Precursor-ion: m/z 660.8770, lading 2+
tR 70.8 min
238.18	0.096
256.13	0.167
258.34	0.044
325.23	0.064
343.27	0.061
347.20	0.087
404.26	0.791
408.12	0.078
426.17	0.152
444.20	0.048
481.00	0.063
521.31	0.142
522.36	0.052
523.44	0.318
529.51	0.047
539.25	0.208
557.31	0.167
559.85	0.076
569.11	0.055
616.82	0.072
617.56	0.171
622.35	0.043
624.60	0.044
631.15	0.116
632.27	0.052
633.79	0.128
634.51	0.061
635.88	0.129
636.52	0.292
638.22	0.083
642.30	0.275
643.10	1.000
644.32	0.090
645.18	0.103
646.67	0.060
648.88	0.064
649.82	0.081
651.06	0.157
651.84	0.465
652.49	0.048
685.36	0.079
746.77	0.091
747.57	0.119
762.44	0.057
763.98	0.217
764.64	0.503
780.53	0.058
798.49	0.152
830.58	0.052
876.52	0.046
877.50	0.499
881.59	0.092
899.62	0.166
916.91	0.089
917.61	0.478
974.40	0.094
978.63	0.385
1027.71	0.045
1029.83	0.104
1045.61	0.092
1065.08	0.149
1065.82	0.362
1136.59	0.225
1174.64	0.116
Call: SPASTIQILGAEK(+6.02)
Certainty: 99%
Modifications: a heavy SILAC label on K13 | Chemical formula: C51[13C]6H99N15O20 | Mass error: +0.2 ppm | Matched intensity: 44% | Backbone bonds with an ion: 8 of 12
Explained peaks: 764.64 = y(7); 877.50 = y(8); 651.84 = precursor-H2O++; 978.63 = y(9); 1065.82 = y(10); 523.44 = y(5); 636.52 = y(6); 1136.59 = y(11); 539.25 = b(6)-H2O; 617.56 = y(12)++; 557.31 = b(6); 256.13 = b(3); 798.49 = b(8); 426.17 = b(5)-H2O; 747.57 = y(7)-NH3; 238.18 = b(3)-H2O; 685.36 = b(7); 325.23 = b(4)-H2O; 343.27 = b(4); 780.53 = b(8)-H2O; 569.11 = y(11)++; 444.20 = b(5)

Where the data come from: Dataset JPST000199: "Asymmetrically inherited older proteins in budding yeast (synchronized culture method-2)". The origin of the sample is Saccharomyces cerevisiae. Digestion was done with trypsin. Spectrometer: LTQ Orbitrap. Fragment tolerance: 0.5 m/z.